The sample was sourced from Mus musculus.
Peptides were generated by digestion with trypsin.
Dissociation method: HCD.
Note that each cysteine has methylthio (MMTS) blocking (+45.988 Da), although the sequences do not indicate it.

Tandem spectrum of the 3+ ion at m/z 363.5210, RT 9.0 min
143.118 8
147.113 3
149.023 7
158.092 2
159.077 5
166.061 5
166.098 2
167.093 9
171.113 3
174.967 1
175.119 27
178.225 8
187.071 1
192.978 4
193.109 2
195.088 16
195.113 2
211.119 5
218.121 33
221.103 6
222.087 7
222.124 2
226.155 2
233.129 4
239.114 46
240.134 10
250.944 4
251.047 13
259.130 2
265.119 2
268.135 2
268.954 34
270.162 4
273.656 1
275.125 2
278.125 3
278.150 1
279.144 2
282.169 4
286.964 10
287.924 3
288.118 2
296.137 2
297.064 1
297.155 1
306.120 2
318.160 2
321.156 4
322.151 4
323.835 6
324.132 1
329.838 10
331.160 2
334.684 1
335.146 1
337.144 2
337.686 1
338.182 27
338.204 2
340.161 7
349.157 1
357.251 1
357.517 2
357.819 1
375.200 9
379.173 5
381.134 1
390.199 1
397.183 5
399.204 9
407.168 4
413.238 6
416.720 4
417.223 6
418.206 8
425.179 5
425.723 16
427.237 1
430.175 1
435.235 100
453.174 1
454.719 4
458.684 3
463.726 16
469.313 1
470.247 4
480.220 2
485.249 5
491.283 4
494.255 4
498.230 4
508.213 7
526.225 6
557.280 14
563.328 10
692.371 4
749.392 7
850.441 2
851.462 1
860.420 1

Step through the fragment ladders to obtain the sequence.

The precursor is at m/z 363.5210, its charge is 3+, and its neutral mass is 1087.541 Da.

y ladder as read from the C-terminus, with water plus a proton (19.018) as the base:
y1 175.119: +156.101 = R
y2 338.182: +163.063 = Y
y3 435.235: +97.053 = P
y4 563.328: +128.093 = K
y5 692.371: +129.043 = E
y6 749.392: +57.021 = G
y7 850.441: +101.049 = T
The gap from the last y ion to the whole peptide (MH+) is 238.11, which corresponds to a gap, perhaps H + T

Series: b; read from: N-terminus; start: a proton (1.007):
b2 239.114: +238.107 = a gap, perhaps H + T
b3 340.161: +101.047 = T
b4 397.183: +57.022 = G
b5 526.225: +129.042 = E

Putting the steps together: [238.107]TGEKPYR. This is not a full sequence.

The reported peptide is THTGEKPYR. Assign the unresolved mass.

238.107: TH, 238.107 by calculation
Calculated mass 1087.541 Da; observed 1087.541 Da.

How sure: secure, 99%
Marked peaks:
y1-NH3 158.092
int TG 159.077
y1 175.119
int GE 187.071
a2 211.119
y3++ 218.121
b2-H2O 221.103
int KP 226.155
b2 239.114
y4-NH3++ 273.656
int HTG-H2O 278.125
y4++ 282.169
int TGE 288.118
int HTG 296.137
y2-NH3 321.156
b3-H2O 322.151
y8+++ 329.838
y5-H2O++ 337.686
y2 338.182
b3 340.161
parent-H2O+++ 357.517
y6++ 375.200
b4-H2O 379.173
b4 397.183
y7-H2O++ 416.720
y3-H2O 417.223
y3-NH3 418.206
int HTGE 425.179
y7++ 425.723
y3 435.235
y8-H2O++ 485.249
y8++ 494.255
a5 498.230
b5-H2O 508.213
b5 526.225
y4 563.328
y5 692.371
y6 749.392
y7 850.441